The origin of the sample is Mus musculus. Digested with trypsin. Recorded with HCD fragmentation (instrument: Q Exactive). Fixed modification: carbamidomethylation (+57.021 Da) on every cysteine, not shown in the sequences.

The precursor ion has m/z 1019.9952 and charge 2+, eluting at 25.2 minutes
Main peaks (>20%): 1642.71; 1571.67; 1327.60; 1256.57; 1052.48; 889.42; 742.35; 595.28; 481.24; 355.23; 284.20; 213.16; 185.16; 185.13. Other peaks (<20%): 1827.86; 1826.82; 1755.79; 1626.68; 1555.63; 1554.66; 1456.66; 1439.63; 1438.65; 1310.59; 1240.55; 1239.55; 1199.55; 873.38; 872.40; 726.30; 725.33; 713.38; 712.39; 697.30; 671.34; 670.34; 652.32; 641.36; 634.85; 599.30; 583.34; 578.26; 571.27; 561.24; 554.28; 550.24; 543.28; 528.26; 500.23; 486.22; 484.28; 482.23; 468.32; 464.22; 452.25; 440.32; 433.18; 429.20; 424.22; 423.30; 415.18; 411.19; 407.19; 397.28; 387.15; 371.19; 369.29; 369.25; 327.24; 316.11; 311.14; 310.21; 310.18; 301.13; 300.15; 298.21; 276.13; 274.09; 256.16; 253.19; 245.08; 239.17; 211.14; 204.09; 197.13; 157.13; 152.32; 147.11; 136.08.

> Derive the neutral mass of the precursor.
By the relation M = (m/z − 1.00728) × 2, M is 2037.976 Da.

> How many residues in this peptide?
It contains 18 residues.

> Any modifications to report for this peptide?
No reportable modification.

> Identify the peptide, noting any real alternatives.
VLALADEAGFYFFNGNYK
Estimated confidence: high

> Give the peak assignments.
b3	284.20
b2	213.16
y10	1256.57
a2	185.16
y8	1052.48
y7	889.42
y6	742.35
y11	1327.60
y13	1571.67
y5	595.28
y14	1642.71
y4	481.24
int LA	185.13
y9	1199.55
int LA-CO	157.13
int LALA	369.25
int LAL	298.21
int ALA	256.16
y12	1456.66
a4	369.29
int LAD	300.15
int ADE	316.11
y2	310.18
y5-NH3	578.26
y16	1826.82
int ALAD	371.19
y6-NH3	725.33
b4	397.28
y3	424.22
y12-H2O	1438.65
b5	468.32
y12-NH3	1439.63
y13-NH3	1554.66
y7-NH3	872.40
y10-NH3 isotope	1240.55
y10-NH3	1239.55
imm. Y	136.08
int ADEA	387.15
a5	440.32
y4-NH3	464.22
y15	1755.79
y11-NH3	1310.59
y3-NH3	407.19
y1	147.11
b6	583.34
int DE	245.08
b7	712.39
int FNGN	433.18
int FY	311.14

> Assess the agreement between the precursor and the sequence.
Error in ppm: -3.8 (calculated m/z 1019.9991).

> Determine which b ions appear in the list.
b2, b3, b4, b5, b6 and b7.

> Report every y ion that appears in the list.
y1, y2, y3, y4, y5, y6, y7, y8, y9, y10, y11, y12, y13, y14, y15 and y16.

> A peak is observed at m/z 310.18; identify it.
The peak at m/z 310.18 is y2: the last 2 residues (YK), charge 1+.